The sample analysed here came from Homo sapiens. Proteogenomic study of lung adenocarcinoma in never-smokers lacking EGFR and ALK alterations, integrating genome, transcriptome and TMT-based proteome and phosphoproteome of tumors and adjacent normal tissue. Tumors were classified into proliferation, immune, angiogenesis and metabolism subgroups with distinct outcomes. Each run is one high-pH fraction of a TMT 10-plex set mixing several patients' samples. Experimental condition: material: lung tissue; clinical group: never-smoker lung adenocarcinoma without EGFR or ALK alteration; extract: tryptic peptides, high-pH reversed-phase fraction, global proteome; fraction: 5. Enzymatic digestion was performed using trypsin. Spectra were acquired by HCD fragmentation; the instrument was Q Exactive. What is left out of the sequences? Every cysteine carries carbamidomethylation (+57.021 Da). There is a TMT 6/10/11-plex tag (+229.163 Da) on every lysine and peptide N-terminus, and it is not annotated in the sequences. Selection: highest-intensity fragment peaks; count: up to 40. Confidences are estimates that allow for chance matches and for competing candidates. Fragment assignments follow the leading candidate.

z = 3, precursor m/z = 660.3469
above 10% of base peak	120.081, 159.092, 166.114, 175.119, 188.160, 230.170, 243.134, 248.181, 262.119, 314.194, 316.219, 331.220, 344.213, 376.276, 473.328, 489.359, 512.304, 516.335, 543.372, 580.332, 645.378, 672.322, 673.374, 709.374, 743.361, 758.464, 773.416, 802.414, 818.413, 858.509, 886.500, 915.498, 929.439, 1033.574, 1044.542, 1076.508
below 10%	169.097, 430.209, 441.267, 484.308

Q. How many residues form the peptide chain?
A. Residues: 14.

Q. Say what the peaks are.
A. 120.081 immonium F; 159.092 immonium W; 166.114 y2 2+; 169.097 int(PA); 175.119 y1; 230.170 tag ion; 262.119 int(FN); 314.194 y2-NH3; 316.219 a1; 331.220 y2; 344.213 b1; 430.209 int(PAFN); 441.267 b2; 484.308 a3; 512.304 b3; 672.322 y5-NH3; 743.361 y6-NH3; 773.416 b5; 818.413 y13 2+; 858.509 a6; 886.500 b6; 929.439 y7-NH3; 1033.574 b7; 1076.508 y8-NH3

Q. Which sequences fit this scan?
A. NPAFNLFWAGWDRR
Confidence: secure
Also possible: none found